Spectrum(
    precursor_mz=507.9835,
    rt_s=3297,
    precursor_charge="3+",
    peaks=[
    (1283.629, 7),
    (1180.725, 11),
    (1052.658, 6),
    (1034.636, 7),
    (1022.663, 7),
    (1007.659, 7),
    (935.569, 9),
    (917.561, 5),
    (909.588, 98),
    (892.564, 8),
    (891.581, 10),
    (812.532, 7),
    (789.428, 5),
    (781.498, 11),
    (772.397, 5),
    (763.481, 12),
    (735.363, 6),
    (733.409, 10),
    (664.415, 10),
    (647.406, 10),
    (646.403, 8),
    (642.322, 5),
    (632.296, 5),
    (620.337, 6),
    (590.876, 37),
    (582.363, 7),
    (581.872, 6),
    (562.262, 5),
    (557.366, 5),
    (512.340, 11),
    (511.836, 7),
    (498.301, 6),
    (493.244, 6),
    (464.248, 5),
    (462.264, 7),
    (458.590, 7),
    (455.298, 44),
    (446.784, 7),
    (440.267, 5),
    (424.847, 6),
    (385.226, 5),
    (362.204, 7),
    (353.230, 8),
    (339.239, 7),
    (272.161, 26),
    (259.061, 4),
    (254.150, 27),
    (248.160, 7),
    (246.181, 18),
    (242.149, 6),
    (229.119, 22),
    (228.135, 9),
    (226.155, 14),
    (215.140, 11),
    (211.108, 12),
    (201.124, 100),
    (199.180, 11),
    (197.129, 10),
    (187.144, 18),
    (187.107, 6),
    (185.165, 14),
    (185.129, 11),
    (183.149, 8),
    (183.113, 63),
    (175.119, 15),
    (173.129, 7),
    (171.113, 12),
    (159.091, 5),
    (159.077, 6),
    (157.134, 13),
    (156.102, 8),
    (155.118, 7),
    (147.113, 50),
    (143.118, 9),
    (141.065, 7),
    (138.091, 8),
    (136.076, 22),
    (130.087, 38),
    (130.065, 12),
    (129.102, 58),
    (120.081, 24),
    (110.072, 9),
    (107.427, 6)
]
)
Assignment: EVIGTLPVRPLTVK, probability 50% or EVLGTLPVRPLTVK, probability 50%
Leucine and isoleucine cannot be told apart here.
Observed mass: 1520.929 Da
Ion assignments (first sequence):
y1-H2O+	129.102
y1-NH3+	130.087
internal GT-H2O	141.065
internal IG-CO	143.118
y1+	147.113
internal GT	159.077
internal IG	171.113
internal TL-CO	187.144
internal PV	197.129
a2+	201.124
b2-H2O+	211.108
internal TL	215.140
b2+	229.119
y2+	246.181
internal IGT-H2O	254.150
internal IGT	272.161
internal PVR	353.230
y8-NH3++	446.784
y8++	455.298
y9++	511.836
y5+	557.366
y11-H2O++	581.872
y11-NH3++	582.363
y11++	590.876
y12++	647.406
internal PVRPLT	664.415
y7+	812.532
y8-H2O+	891.581
y8-NH3+	892.564
y8+	909.588
y9+	1022.663
y11+	1180.725

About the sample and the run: Peptides were generated by digestion with trypsin. Fragmentation by HCD; spectra measured on Q Exactive.